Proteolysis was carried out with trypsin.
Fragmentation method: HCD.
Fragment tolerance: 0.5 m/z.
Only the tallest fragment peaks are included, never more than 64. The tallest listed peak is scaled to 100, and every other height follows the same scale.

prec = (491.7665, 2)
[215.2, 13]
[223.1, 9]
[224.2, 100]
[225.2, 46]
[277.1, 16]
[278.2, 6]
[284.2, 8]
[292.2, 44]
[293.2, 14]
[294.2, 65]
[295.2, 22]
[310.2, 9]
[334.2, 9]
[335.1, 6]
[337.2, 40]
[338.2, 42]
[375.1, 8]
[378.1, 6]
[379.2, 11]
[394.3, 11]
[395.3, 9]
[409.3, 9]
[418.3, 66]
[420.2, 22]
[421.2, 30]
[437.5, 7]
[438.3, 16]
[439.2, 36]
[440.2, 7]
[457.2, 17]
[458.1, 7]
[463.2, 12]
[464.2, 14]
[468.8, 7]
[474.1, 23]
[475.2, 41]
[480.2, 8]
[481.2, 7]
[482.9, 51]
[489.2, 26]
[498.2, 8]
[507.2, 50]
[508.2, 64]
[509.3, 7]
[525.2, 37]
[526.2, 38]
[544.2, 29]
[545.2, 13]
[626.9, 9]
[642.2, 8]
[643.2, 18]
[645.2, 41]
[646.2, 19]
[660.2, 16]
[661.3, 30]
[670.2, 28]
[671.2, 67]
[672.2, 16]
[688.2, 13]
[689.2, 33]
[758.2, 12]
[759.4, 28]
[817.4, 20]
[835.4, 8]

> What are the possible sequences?
(-17.03)-QLLTSYKF
Confidence: 0.99
Runners-up: none found

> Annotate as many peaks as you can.
y(2)-NH3 = 277.1; y(2) = 294.2; a(3) = 310.2; b(3) = 338.2; b(4)-H2O = 421.2; b(4) or y(3)-H2O = 439.2; y(3) = 457.2; y(3) isotope = 458.1; precursor-H2O^2 = 482.9; b(5)-H2O = 508.2; b(5) = 526.2; y(4) = 544.2; y(4) isotope = 545.2; y(5) = 645.2; y(5) isotope = 646.2; b(6) = 689.2; y(6) = 758.2; b(7) = 817.4

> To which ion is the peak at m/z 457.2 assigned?
m/z 457.2 is identified as y(3), representing the last 3 residues (YKF), charge 1+.

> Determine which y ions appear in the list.
y2, y3, y4, y5 and y6.